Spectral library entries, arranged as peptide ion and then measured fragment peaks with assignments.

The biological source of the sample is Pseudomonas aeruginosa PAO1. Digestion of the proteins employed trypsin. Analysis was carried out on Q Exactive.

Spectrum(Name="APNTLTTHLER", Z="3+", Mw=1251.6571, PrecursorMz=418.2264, data={159.076: 6, 167.081: 11, 169.097: (8, "b2"), 171.076: 6, 173.128: 15, 175.119: (37, "y1"), 183.076: 10, 184.107: 6, 187.143: 21, 188.102: 12, 198.087: 10, 200.103: 26, 212.103: 17, 215.138: 10, 216.097: 21, 219.149: 100, 233.164: 10, 239.112: 3, 247.144: 16, 251.149: 3, 258.145: 5, 260.196: 24, 277.656: (28, "y4^2+"), 284.160: 3, 304.161: (19, "y2"), 313.151: (9, "int PNT"), 328.179: (12, "y5^2+"), 329.145: 39, 361.188: 3, 369.700: (7, "y6-H2O^2+"), 371.230: 11, 378.704: (15, "y6^2+"), 381.213: 7, 388.543: 9, 388.872: 18, 389.197: 11, 389.245: 4, 394.547: (22, "y10^3+"), 428.214: 7, 435.245: (14, "y7^2+"), 442.231: 7, 476.764: (6, "y8-H2O^2+"), 485.768: (11, "y8^2+"), 490.761: 8, 491.251: 6, 500.271: 8, 504.271: 7, 517.301: 6, 517.756: 5, 525.768: 6, 533.784: (6, "y9-H2O^2+"), 534.283: 16, 534.778: 8, 542.788: (12, "y9^2+"), 554.303: (40, "y4"), 575.299: 13, 588.334: 82, 651.341: 6, 655.351: (37, "y5"), 687.404: 22, 722.373: 12, 756.398: (63, "y6"), 869.479: (27, "y7"), 970.535: (6, "y8")})
Conf.: near certain

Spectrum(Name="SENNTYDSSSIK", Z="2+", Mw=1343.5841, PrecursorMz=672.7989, data={153.065: 3, 154.050: 19, 171.076: 28, 172.059: 4, 175.119: 22, 184.072: 6, 186.087: 4, 189.070: 3, 189.087: (100, "a2"), 201.099: (3, "int NN-CO"), 212.067: 16, 216.097: (6, "int NT"), 217.082: (73, "b2"), 226.082: (11, "int EN-H2O"), 229.093: (32, "int NN"), 229.128: 4, 242.184: (3, "y2-H2O"), 244.092: (7, "int EN"), 260.196: (16, "y2"), 272.087: 3, 296.087: 11, 312.130: (4, "int NNT-H2O"), 313.115: (13, "b3-H2O"), 315.128: 23, 323.096: 10, 330.140: (14, "int NNT"), 331.123: (7, "b3"), 342.214: 5, 347.227: (22, "y3"), 359.119: 4, 359.240: 14, 366.126: (4, "int YDS"), 400.217: 4, 428.214: 12, 434.262: (19, "y4"), 499.233: (4, "y9-NH3^2+"), 504.171: 4, 511.177: 4, 521.292: (61, "y5"), 529.192: (4, "b5-NH3"), 538.729: 5, 547.739: 10, 548.233: 4, 556.748: 4, 587.213: 4, 636.320: (72, "y6"), 655.353: 5, 656.333: 12, 781.373: (4, "y7-H2O"), 799.382: (83, "y7"), 801.380: 4, 882.429: (14, "y8-H2O"), 900.429: (63, "y8"), 996.463: (6, "y9-H2O"), 997.448: (23, "y9-NH3"), 1014.470: (32, "y9"), 1093.493: 4, 1094.468: 4, 1095.469: 5, 1111.496: (24, "y10-NH3"), 1128.513: (41, "y10"), 1268.519: 6})
Conf.: near certain

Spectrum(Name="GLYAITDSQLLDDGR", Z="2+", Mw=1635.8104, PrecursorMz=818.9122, data={175.119: (8, "y1"), 232.140: (17, "y2"), 235.107: (8, "int YA"), 264.021: 7, 334.175: (55, "b3"), 405.213: (39, "b4"), 451.217: 9, 575.278: (11, "y5"), 640.326: 11, 654.249: 10, 754.831: 13, 903.453: (18, "y8"), 1018.472: (27, "y9"), 1119.527: (100, "y10"), 1232.609: (43, "y11"), 1303.642: (26, "y12")})
Conf.: near certain

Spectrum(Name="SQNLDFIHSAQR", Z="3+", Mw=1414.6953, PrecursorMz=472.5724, data={157.133: 9, 158.093: (6, "y1-NH3"), 159.091: 49, 170.060: 9, 171.112: 4, 175.089: 7, 175.118: (36, "y1"), 181.060: 22, 183.113: 6, 185.128: 6, 185.165: 72, 186.124: 8, 199.071: (6, "b2-NH3"), 199.179: 9, 200.139: 40, 201.123: 8, 203.084: 6, 204.134: 21, 213.159: 50, 216.098: (42, "b2"), 225.099: 6, 227.175: 5, 228.134: 29, 229.118: 5, 233.164: 5, 235.107: 6, 247.107: 10, 265.118: 31, 288.201: 10, 299.657: (35, "y5^2+"), 343.160: (10, "int NLD"), 356.197: (6, "y6^2+"), 374.215: (10, "y3"), 391.158: 7, 433.204: 26, 446.239: 11, 454.195: 8, 461.246: (70, "y4"), 466.241: 48, 478.743: 7, 487.244: (22, "y8^2+"), 504.240: 51, 551.285: 10, 575.275: 9, 582.274: 6, 598.304: (100, "y5"), 607.828: 21, 617.324: 19, 643.340: 17, 652.314: 34, 667.355: 7, 711.390: (22, "y6"), 729.344: 7, 730.414: 43, 751.566: 8, 761.352: 11, 858.462: (11, "y7"), 973.483: (24, "y8")})
Conf.: near certain